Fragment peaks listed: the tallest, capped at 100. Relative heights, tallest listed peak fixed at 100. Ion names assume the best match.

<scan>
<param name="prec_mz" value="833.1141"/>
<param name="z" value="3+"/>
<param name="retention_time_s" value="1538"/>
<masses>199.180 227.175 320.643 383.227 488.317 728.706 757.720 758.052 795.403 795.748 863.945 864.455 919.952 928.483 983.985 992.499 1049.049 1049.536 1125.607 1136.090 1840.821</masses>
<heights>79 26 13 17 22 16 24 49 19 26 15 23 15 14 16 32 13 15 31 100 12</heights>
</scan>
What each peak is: 199.180 [a2] | 227.175 [b2] | 383.227 [b4-H2O] | 488.317 [y4] | 757.720 [y20³⁺] | 758.052 [y20³⁺ 13C] | 863.945 [y15²⁺] | 983.985 [y17-NH3²⁺] | 992.499 [y17²⁺] | 1049.049 [y18²⁺] | 1125.607 [y10] | 1136.090 [y20²⁺]
Ranked matches:
  IISSIEQKEESKGSEQHVSIIR	strong, 90%
Calculated mass: 2496.3184 Da
Mass error: +0.8 ppm
Share of listed intensity explained: 74%
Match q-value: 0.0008
From protein: 14-3-3 domain-containing protein (ASPBRDRAFT_197436, A0A1L9UGE7)
Location: 91-112
Protein's organism: Aspergillus brasiliensis
Neutral mass: 2496.320 Da

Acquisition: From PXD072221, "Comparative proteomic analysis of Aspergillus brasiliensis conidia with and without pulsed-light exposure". Organism(s): Aspergillus brasiliensis CBS 101740. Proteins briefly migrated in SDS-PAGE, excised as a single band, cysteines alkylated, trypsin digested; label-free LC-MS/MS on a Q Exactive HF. The sample: strain: CBS 101740; material: conidia; treatment: untreated control; dose: 0 J/cm2. Digestion: trypsin. The peptides were measured on Q Exactive HF.